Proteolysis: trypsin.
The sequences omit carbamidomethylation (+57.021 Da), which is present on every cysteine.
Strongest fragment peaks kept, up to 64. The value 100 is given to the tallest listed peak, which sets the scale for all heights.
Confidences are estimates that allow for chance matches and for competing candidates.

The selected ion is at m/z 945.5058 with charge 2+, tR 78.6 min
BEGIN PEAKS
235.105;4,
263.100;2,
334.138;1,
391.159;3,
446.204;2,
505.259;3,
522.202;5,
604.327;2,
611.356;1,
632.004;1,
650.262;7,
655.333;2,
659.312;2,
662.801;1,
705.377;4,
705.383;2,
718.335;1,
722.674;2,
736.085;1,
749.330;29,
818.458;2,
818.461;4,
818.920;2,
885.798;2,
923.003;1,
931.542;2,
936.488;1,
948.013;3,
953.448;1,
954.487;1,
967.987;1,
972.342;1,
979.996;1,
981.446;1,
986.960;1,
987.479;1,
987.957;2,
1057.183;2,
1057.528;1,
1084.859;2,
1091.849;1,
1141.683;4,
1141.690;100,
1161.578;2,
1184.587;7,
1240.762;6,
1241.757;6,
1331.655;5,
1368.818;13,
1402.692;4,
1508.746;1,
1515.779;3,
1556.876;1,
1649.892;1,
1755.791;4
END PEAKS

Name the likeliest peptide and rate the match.
1. DFAGMQVPIILTVTDAAK (99%)

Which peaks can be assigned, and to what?
505.259 is y(5), 604.327 is y(6), 705.377 is y(7), 818.461 is y(8), 931.542 is y(9), 1141.683 is y(11), 1240.762 is y(12), 1368.818 is y(13), 1556.876 is y(15), 263.100 is b(2), 334.138 is b(3), 391.159 is b(4), 522.202 is b(5), 650.262 is b(6), 749.330 is b(7), 235.105 is a(2), 936.488 is prec-H2O^2+, 1241.757 is y(12) 13C

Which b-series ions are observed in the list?
b2, b3, b4, b5, b6 and b7.

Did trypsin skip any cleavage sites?
Missed sites: 0.